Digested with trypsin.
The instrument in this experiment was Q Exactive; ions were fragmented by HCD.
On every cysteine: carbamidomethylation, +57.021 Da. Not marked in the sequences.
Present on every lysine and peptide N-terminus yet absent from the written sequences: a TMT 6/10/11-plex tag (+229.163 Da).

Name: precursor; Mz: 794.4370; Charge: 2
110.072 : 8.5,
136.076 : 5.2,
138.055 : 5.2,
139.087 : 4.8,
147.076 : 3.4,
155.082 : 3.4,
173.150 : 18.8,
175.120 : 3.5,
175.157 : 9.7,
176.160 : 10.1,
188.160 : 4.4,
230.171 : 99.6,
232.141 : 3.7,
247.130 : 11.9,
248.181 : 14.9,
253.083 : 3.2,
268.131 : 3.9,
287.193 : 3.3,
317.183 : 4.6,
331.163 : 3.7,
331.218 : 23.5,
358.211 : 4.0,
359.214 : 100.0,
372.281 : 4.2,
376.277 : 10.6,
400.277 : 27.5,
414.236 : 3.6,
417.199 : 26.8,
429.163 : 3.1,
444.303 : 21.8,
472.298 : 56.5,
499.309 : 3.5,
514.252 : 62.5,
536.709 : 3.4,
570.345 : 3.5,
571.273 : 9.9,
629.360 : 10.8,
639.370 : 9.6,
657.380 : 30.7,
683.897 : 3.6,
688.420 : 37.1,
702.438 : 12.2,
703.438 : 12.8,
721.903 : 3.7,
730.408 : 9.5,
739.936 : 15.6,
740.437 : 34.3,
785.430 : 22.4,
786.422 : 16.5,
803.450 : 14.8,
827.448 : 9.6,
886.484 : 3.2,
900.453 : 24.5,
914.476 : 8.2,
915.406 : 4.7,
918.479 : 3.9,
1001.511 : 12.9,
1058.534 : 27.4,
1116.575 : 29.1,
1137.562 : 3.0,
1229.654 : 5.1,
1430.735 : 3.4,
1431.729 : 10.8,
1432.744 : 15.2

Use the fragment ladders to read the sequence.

Precursor: m/z 794.4370; charge: 2+; neutral mass: 1586.859 Da.

y series (read from the C-terminus; start 19.018, water plus a proton):
y1 147.076: +128.058 = Q
y3 331.163: +184.087 = tentatively P + S, order unknown
y4 688.420: +357.257 = K(+229.16)
y5 803.450: +115.030 = D
y6 918.479: +115.029 = D
y8 1116.575: +198.096 = tentatively P + T, order unknown
y9 1229.654: +113.079 = L/I
Gap between the last y ion and the whole peptide (MH+): 358.21 = E with the terminal +229.16

b ions, from the N-terminus, starting at a proton (1.007):
b1 359.214: +358.207 = E with the terminal +229.16
b2 472.298: +113.084 = L/I
b? 785.430: +313.132 = an unresolved gap
b? 900.453: +115.023 = D

Together the steps give EL<gap 198.096>DDK<gap 184.087>Q, with each open stretch written as its mass. Each L may be isoleucine.

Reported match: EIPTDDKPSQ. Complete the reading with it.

PT weighs 198.100, for the gap of 198.096.
PS weighs 184.085, for the gap of 184.087.
Peptide mass: 1586.856 Da (calculated).

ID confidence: confident
Labelled peaks:
y1 147.076
tag ion 230.171
y3 331.163
a1 331.218
b1 359.214
int PTDD 429.163
a2 444.303
b2 472.298
int DKP 570.345
b7^2 629.360
int DKPS 657.380
y4 688.420
b5 785.430
y5-NH3 786.422
y5 803.450
b6 900.453
y6 918.479
y7-H2O 1001.511
y8 1116.575
y9 1229.654